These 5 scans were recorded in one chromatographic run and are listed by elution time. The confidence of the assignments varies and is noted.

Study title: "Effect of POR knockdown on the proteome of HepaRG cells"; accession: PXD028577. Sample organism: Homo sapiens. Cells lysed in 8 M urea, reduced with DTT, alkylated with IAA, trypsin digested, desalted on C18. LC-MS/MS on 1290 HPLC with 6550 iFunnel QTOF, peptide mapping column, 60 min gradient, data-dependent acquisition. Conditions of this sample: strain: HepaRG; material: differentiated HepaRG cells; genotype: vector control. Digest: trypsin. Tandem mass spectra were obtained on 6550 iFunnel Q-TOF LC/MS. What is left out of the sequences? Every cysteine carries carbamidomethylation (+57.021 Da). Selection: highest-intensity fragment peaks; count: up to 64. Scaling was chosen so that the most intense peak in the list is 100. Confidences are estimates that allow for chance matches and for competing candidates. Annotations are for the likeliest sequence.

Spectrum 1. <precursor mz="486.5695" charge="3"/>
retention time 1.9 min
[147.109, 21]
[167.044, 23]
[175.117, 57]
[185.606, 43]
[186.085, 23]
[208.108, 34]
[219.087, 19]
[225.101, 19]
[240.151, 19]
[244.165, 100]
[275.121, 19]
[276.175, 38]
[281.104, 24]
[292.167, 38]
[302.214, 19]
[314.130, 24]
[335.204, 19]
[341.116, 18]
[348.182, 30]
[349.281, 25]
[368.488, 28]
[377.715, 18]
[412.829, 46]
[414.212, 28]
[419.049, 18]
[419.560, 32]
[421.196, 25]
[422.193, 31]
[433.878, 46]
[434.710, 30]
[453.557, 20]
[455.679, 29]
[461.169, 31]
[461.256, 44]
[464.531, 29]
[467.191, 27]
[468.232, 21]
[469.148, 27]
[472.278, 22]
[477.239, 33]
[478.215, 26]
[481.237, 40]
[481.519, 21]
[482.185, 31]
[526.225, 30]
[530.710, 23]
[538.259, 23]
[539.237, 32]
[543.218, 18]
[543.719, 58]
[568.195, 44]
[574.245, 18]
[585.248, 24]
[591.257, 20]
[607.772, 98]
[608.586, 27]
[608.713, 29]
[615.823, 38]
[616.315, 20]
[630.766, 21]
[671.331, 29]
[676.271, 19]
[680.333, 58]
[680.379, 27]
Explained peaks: no ion series assigned
Peptide matches: unknown

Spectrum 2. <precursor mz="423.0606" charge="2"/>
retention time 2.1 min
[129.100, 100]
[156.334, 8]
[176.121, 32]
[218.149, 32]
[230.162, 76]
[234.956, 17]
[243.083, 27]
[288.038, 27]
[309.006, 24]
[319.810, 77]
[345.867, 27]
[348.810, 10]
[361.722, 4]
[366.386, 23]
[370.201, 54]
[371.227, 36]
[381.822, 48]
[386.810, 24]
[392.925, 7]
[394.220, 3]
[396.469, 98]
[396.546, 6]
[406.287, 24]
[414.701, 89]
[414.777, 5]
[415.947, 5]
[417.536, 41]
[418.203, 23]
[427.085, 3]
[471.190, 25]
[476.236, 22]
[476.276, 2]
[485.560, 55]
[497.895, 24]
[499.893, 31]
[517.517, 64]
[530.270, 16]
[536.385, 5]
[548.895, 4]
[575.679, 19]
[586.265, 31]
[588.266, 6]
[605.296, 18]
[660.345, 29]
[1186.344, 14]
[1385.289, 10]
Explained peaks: no ion series assigned
Peptide matches: no reliable match

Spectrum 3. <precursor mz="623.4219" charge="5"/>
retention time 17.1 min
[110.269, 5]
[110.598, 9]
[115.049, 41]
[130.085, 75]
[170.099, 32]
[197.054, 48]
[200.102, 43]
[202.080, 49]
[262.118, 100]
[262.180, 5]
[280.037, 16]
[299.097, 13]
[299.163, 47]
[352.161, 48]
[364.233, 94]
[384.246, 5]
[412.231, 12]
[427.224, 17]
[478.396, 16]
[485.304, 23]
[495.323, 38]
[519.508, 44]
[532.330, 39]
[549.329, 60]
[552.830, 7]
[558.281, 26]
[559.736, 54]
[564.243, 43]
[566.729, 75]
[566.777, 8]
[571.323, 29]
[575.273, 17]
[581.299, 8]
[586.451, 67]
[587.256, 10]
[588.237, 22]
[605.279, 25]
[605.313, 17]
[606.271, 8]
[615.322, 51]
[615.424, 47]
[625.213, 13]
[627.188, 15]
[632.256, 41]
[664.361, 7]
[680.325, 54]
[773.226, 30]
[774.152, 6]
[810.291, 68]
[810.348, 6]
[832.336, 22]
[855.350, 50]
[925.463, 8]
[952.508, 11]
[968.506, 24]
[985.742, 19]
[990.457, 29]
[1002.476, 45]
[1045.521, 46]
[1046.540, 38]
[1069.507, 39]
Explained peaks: no ion series assigned
Peptide matches: not identified

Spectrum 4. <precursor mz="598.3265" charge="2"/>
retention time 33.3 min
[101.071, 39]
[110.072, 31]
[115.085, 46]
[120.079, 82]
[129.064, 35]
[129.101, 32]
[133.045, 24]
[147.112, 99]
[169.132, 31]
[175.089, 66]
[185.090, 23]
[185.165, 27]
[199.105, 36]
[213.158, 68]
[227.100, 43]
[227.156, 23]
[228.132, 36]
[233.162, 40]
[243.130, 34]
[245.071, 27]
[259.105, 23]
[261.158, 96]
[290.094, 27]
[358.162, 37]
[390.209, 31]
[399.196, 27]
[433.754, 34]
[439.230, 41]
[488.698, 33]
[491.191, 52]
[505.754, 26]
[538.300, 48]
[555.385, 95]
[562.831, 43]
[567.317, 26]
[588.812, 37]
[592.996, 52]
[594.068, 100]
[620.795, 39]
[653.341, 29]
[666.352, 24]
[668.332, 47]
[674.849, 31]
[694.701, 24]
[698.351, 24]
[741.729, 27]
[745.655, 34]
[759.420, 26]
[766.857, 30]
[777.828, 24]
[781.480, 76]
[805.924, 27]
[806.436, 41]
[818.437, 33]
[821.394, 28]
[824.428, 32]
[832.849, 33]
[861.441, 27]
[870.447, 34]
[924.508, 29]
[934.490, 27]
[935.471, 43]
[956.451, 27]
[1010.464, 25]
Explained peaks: no ion series assigned
Peptide matches: no confident match

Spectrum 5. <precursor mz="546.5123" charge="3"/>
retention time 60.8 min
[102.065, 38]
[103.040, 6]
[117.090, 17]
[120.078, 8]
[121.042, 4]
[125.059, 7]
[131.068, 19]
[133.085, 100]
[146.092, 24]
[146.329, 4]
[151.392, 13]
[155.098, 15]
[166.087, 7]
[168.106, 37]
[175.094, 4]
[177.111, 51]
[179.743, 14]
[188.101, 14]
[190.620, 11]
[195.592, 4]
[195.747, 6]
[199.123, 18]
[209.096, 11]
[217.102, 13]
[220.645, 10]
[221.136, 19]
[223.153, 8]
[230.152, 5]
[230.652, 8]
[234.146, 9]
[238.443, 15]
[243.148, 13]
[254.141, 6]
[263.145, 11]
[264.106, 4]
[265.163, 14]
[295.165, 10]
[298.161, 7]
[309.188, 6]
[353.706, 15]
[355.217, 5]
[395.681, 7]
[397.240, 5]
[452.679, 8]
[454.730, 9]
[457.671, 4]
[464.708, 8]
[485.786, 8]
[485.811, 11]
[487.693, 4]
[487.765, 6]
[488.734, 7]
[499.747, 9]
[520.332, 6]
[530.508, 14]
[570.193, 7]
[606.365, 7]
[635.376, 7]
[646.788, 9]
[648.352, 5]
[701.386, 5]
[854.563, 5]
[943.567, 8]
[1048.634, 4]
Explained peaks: no ion series assigned
Peptide matches: unidentified